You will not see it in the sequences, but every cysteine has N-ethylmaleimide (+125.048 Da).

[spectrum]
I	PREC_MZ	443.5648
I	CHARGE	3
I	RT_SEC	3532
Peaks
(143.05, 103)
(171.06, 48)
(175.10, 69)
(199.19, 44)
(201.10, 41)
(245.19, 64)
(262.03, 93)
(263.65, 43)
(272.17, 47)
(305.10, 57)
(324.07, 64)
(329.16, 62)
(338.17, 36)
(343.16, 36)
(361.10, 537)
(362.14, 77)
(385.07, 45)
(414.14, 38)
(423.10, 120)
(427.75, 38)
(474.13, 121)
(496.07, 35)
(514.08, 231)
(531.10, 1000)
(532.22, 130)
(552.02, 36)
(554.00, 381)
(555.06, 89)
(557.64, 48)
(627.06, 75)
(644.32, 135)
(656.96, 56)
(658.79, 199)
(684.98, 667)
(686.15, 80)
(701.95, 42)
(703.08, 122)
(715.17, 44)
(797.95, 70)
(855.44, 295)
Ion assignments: {"y1 +R": 175.10, "y2 +S": 262.03, "y3 +V": 361.10, "y4 +I": 474.13, "y5 +G": 531.10, "y6 +I": 644.32, "b3 +DAH": 324.07, "b4 +V": 423.10, "b5 +M": 554.00, "b6 +M": 684.98, "b8 +IG": 855.44, "y5-17": 514.08, "y3 iso1": 362.14, "y5 iso1": 532.22, "b5 iso1": 555.06, "b6 iso1": 686.15}
Candidate sequences:
#1 DAHVMMIGIVSR - 0.99
Mods: none | Theoretical neutral mass: 1327.6741 Da | Mass error: -1.1 ppm | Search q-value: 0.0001 | Order not fixed by the main ion series: D1-H3

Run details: Proteins were digested with trypsin. Instrument: Orbitrap Fusion Lumos; fragmentation: HCD. Fragment m/z values are accurate only to about 0.5.